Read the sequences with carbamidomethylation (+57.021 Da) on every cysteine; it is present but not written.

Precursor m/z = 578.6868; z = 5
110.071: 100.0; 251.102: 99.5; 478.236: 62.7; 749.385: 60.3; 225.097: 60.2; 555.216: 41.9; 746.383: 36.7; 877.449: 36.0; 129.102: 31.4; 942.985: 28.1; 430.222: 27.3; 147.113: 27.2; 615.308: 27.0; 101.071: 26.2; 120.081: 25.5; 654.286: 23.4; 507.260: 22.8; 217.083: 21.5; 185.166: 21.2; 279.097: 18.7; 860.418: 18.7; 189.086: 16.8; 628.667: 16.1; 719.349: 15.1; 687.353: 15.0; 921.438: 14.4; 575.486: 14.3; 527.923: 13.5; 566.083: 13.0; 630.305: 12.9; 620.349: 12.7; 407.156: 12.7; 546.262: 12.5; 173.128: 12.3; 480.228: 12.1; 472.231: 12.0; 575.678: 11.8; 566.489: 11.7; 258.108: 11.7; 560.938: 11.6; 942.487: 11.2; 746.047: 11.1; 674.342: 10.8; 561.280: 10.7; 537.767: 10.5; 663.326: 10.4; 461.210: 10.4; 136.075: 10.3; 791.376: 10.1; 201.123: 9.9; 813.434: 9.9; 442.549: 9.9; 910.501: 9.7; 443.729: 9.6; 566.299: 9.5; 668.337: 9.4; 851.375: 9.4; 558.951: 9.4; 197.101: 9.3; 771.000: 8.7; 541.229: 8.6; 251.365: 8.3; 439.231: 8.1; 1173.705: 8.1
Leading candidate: SHSENVSQHPLHVEVLHSEIM[+15.9949]AHQK (0.90)
Chemical formula: C123H193N39O40S
Calculated mass: 2888.3988 Da
Error: -0.4 ppm
Matched intensity: 36%
Source protein: E3 ubiquitin-protein ligase UBR1 (UBR1, Q8IWV7)
Location: 288-312
Residues whose order the peaks leave open: S3-N5, S7-Q8, P10-V13, L16-H17, S18-I20, M21-Q24
Assignments: 101.07 imm Q | 110.07 imm H | 129.10 y1-H2O | 147.11 y1 | 197.10 a2 | 225.10 b2 | 480.23 y8^2+ | 527.92 b14^3+ | 555.22 b5 | 560.94 b15^3+ | 561.28 y24^5+ | 628.67 y16^3+ | 630.31 y5 | 654.29 b6 | 674.34 y17^3+ | 719.35 y12^2+ | 746.05 y19^3+ | 791.38 b14^2+ | 851.38 b8-H2O | 942.49 y16^2+

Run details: The sample under study is from Homo sapiens. Proteins were digested with trypsin. The fragmentation method was HCD.